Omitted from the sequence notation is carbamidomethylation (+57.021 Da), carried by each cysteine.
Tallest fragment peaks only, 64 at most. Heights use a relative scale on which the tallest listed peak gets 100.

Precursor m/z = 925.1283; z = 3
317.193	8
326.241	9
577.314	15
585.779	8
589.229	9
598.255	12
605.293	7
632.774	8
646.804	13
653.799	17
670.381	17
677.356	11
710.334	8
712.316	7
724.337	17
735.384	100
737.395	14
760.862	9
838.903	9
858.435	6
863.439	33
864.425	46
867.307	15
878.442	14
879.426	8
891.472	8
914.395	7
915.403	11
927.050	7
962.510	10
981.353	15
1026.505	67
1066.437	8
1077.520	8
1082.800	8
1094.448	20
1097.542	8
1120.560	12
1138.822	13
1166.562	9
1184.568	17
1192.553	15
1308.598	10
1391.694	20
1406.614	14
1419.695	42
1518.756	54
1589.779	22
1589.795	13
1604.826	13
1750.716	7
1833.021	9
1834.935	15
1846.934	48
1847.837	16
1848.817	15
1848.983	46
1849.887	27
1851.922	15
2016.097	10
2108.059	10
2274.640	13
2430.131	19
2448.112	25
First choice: LLVPFDNDYDNIVASAYQGTLM(+15.99)AAR (prob. 99%)
Calculated mass: 2772.3429 Da
Mass error: +7.3 ppm
Explained intensity: 42%
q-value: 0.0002
Observed mass: 2772.363 Da
Stretches of unproven order: L1-V3, P4-Y9, N11-I12, G19-T20, L21-M22, A23-R25
Fragment annotation:
317.193  y3
577.314  y5
735.384  y7
863.439  y8
1026.505  y9
1097.542  y10
1184.568  y11
2448.112  y22
326.241  b3
1077.520  b9
1192.553  b10
1419.695  b12
1518.756  b13
1589.779  b14
962.510  y9-CH4SO
1166.562  y11-H2O
2430.131  y22-H2O
589.229  int PFDND

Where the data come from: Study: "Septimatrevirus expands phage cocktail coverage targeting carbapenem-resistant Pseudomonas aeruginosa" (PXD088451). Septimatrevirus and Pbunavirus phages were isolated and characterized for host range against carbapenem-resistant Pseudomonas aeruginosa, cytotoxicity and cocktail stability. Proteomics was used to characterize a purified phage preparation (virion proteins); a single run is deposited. The digesting enzyme was trypsin. Mass spectrometer: timsTOF HT.